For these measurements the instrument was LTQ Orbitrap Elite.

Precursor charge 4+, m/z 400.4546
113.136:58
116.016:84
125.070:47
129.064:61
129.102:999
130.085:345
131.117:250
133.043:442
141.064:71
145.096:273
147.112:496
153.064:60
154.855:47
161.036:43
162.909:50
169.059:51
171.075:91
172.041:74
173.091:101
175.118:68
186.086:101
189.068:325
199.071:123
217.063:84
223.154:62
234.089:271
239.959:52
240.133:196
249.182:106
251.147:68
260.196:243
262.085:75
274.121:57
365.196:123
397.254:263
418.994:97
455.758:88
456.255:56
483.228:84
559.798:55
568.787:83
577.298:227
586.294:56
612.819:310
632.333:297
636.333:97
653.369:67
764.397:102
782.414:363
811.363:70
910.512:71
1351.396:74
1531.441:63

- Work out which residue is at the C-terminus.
  Lysine, written K.

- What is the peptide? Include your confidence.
  IC[+57.0215]TANEKEQQHIK
Estimated probability: 0.99

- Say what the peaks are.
  - 129.102: y1-H2O
- 130.085: y1-NH3
- 133.043: immonium C(cam)
- 147.112: y1
- 260.196: y2
- 274.121: b2
- 397.254: y3
- 455.758: y7 2+
- 456.255: y7 2+ M+1
- 568.787: y9-NH3 2+
- 577.298: y9 2+
- 612.819: y10 2+
- 653.369: y5
- 764.397: y6-H2O
- 782.414: y6
- 910.512: y7